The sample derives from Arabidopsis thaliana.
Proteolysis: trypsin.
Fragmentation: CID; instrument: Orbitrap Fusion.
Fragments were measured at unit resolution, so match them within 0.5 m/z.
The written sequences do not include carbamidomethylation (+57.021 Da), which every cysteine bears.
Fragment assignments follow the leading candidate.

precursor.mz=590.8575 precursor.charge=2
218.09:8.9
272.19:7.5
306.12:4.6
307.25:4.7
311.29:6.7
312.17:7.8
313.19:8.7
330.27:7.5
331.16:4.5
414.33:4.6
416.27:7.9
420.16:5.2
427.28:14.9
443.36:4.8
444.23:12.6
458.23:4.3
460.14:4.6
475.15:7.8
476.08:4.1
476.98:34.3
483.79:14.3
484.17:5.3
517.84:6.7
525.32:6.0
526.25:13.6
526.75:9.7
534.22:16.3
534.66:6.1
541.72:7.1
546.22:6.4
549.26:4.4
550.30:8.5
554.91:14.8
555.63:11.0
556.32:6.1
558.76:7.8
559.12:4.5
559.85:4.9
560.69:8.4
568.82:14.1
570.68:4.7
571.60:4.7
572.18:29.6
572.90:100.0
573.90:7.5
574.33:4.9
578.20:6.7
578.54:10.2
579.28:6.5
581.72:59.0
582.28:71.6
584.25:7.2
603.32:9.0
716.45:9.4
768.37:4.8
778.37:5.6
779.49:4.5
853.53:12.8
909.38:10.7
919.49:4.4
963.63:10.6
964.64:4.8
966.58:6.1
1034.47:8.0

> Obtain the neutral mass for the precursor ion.
Multiplying (m/z − 1.00728) by 2 gives a neutral mass of 1179.700 Da.

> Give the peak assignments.
  218.09 y2
  330.27 y3-NH3
  427.28 y7^2+
  458.23 y4-NH3
  483.79 y8^2+
  534.22 y9^2+
  578.54 b5
  582.28 precursor-H2O^2+
  603.32 y5
  716.45 y6
  853.53 y7
  963.63 b8
  964.64 b8 isotope
  966.58 y8
  1034.47 b9

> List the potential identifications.
ITLHLKQEAK
Assignment confidence: 99%

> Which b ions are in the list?
b5, b8 and b9.